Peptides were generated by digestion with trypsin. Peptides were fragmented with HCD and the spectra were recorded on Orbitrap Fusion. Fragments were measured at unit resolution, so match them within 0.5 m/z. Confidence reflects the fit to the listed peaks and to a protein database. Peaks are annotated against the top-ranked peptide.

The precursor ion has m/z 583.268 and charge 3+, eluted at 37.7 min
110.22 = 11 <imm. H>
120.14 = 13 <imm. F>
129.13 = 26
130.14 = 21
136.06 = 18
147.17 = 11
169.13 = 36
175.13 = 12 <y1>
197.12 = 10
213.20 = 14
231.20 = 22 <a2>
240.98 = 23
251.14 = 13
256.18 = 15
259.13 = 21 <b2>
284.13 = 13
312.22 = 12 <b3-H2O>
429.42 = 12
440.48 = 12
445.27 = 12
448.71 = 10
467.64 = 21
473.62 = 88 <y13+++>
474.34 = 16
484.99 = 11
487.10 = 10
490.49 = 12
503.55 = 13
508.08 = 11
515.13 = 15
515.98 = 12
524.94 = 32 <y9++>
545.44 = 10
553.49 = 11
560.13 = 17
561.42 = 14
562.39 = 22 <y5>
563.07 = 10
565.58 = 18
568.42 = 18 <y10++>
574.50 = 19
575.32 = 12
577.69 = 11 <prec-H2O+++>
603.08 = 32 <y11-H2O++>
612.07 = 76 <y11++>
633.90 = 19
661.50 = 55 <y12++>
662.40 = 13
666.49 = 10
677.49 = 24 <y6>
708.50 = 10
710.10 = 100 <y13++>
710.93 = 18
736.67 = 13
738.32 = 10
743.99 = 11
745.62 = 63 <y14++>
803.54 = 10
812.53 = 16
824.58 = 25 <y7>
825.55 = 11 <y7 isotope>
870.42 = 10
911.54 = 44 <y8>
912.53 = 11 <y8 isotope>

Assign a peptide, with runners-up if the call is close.
1) EEAPVSSHSFDSSNVR (prob. 99%)

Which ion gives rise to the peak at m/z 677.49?
Ion y6 is the peak at m/z 677.49: the last 6 residues (DSSNVR), charge 1+.

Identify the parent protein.
Ubiquitin carboxyl-terminal hydrolase 54 (USP54, Q70EL1), residues 1428 to 1443.

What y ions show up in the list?
y1, y5, y6, y7, y8, y9, y10, y11, y12, y13 and y14.